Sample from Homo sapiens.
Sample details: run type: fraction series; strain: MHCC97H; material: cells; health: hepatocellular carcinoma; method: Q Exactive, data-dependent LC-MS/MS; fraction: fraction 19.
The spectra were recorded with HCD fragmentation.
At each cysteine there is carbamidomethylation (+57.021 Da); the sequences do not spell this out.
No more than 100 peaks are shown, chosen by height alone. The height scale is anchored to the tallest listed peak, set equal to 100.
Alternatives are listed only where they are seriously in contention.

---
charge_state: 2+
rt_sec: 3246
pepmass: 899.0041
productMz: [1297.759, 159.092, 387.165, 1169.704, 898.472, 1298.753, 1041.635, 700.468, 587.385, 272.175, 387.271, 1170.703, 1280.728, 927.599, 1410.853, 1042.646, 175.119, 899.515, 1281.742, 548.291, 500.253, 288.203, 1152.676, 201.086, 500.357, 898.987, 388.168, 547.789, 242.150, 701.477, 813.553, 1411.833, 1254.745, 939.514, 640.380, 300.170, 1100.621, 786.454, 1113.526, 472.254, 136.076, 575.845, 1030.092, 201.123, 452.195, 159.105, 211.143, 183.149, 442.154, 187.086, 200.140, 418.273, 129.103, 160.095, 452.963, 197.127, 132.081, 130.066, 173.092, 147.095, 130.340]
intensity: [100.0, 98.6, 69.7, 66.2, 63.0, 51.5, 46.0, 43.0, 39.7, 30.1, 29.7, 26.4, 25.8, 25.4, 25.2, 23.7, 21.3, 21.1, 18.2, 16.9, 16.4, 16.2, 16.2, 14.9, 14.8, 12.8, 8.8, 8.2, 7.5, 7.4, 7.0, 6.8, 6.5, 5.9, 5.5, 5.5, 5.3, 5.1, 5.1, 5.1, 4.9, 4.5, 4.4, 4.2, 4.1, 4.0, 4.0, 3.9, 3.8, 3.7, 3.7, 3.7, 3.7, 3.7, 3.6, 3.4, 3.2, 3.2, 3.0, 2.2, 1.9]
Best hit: AEWIQQNNILSIVLR - 0.99
Chemical formula: C81H133N23O23
Monoisotopic mass: 1795.9945 Da
Error: -0.5 ppm
Backbone bonds with an ion: 13 of 14
Source protein: Ubiquitin carboxyl-terminal hydrolase 9X (USP9X, Q93008)
Position in protein: 387-401
Organism: Homo sapiens
Observed mass: 1795.994 Da
Peak annotations: 175.119 [y1 +R], 288.203 [y2 +L], 387.271 [y3 +V], 500.357 [y4 +I], 587.385 [y5 +S], 700.468 [y6 +L], 813.553 [y7 +I], 927.599 [y8 +N], 1041.635 [y9 +N], 1169.704 [y10 +Q], 1297.759 [y11 +Q], 1410.853 [y12 +I], 201.086 [b2 +AE], 387.165 [b3 +W], 500.253 [b4 +I], 1152.676 [y10-NH3], 1280.728 [y11-NH3], 640.380 [y11-H2O²⁺], 173.092 [a2], 472.254 [a4], 201.123 [internal-LS], 242.150 [internal-IQ], 272.175 [internal-WI-CO], 300.170 [internal-WI], 159.092 [immonium W], 160.095 [immonium W M+1], 388.168 [b3 M+1], 701.477 [y6 M+1], 1042.646 [y9 M+1], 1170.703 [y10 M+1], 1281.742 [y11-NH3 M+1], 1298.753 [y11 M+1]